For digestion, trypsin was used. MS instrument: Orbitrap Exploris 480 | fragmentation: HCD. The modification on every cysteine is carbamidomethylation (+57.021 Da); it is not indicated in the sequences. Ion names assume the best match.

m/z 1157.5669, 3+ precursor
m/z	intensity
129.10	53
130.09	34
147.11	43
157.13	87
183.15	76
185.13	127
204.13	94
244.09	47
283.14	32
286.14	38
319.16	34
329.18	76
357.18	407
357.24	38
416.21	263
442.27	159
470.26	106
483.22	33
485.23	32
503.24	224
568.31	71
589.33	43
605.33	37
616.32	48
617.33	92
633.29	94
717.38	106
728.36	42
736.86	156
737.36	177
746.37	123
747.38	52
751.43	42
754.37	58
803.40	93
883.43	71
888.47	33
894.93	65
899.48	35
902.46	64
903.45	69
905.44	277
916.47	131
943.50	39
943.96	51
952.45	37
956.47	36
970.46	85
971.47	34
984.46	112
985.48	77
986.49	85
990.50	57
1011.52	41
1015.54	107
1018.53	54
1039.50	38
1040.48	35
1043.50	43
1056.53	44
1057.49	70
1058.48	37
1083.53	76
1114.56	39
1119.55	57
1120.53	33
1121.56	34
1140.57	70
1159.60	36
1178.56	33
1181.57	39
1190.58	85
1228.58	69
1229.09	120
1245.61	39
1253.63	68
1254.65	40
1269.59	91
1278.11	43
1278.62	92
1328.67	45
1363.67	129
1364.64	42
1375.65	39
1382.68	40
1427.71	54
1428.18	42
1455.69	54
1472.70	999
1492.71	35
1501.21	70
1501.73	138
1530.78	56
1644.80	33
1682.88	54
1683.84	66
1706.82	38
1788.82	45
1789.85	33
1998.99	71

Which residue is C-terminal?
Lysine, written K.

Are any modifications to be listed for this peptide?
No reportable modification.

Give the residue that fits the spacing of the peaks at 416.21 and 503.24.
The separation is 87.03, consistent with serine (S) at residue mass 87.03.

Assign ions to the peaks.
  129.10 y1-H2O
  130.09 y1-NH3
  147.11 y1
  157.13 a2
  185.13 b2
  204.13 y2
  244.09 internal AGD
  283.14 internal PGQ
  286.14 internal GDI
  319.16 y3
  329.18 a4
  357.18 b4
  416.21 y4
  442.27 a5
  470.26 b5
  483.22 internal PGQAE
  485.23 y5-H2O
  503.24 y5
  589.33 a6
  616.32 y6
  617.33 b6
  717.38 y7
  728.36 b7-H2O
  736.86 y14 2+
  737.36 y14 2+ isotope
  746.37 b7
  803.40 b8
  894.93 b17 2+
  903.45 y8
  916.47 b9
  990.50 y9
  1011.52 y19-H2O 2+
  1015.54 b10
  1119.55 y10
  1190.58 y11
  1228.58 y23 2+
  1229.09 y23 2+ isotope
  1269.59 y24-NH3 2+
  1278.11 y24 2+
  1278.62 y24 2+ isotope
  1375.65 y13
  1427.71 y27 2+
  1428.18 b27 2+
  1455.69 y14-NH3
  1472.70 y14
  1492.71 y28-NH3 2+
  1501.21 y28 2+
  1998.99 b19

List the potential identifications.
IAGDIFEGLVTEDAKDNPIPGQAESWTISPDGK, probability 0.99

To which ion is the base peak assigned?
The annotation at m/z 1472.70 is y14, which stands for the last 14 residues (PGQAESWTISPDGK), charge 1+.

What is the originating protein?
Solute-binding component of ABC transporter (oppA, Q1MDE6, Rhizobium johnstonii), residues 51 to 83; number of other genes with the same peptide: 12.

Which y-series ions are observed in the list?
y1, y2, y3, y4, y5, y6, y7, y8, y9, y10, y11, y13, y14, y23, y24, y27 and y28.

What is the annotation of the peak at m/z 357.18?
At m/z 357.18 the ion is b4, which denotes the first 4 residues (IAGD), charge 1+.